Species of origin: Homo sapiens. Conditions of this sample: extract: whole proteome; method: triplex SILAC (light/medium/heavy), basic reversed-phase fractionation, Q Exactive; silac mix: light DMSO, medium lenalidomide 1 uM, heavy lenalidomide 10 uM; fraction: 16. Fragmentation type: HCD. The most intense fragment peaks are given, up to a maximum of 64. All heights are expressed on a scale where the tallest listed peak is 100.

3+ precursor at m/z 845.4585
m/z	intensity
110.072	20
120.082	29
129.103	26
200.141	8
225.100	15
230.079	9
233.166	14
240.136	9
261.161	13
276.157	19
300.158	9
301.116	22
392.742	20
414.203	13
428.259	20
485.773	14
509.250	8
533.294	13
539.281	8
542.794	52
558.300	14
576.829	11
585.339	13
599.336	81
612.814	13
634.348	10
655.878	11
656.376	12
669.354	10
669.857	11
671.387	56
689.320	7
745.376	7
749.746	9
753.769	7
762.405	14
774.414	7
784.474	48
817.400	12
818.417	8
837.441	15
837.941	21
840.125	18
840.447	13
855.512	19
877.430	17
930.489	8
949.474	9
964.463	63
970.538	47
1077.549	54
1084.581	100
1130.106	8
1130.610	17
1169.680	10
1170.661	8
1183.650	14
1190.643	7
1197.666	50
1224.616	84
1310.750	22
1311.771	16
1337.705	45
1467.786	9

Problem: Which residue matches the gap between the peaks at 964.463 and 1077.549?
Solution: Observed difference: 113.086. Matching residue: leucine or isoleucine (L/I). Residue mass: 113.084.

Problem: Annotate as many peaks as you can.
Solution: 276.157 is y2, 533.294 is y4, 634.348 is y5, 762.405 is y6, 877.430 is y7, 964.463 is y8, 1077.549 is y9, 539.281 is y9^2+, 1224.616 is y10, 612.814 is y10^2+, 1337.705 is y11, 669.354 is y11^2+, 558.300 is b5, 671.387 is b6, 784.474 is b7, 392.742 is b7^2+, 855.512 is b8, 428.259 is b8^2+, 970.538 is b9, 485.773 is b9^2+, 1084.581 is b10, 542.794 is b10^2+, 1197.666 is b11, 599.336 is b11^2+, 1310.750 is b12, 655.878 is b12^2+, 1130.106 is b20^2+, 745.376 is y6-NH3, 230.079 is int DN, 233.166 is int IF-CO, 261.161 is int IF, 300.158 is int IAD, 301.116 is int ADN, 414.203 is int IADN, 120.082 is imm. F, 656.376 is b12^2+ 13C, 669.857 is y11^2+ 13C, 1130.610 is b20^2+ 13C

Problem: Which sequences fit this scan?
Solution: RQATTIIADNIIFLSDQTKEKE
How sure: 0.99

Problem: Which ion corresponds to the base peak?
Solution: m/z: 1084.581 | Ion: b10 | Description: the first 10 residues (RQATTIIADN), charge 1+

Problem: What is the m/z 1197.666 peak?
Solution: The signal at m/z 1197.666 is annotated b11: the first 11 residues (RQATTIIADNI), charge 1+.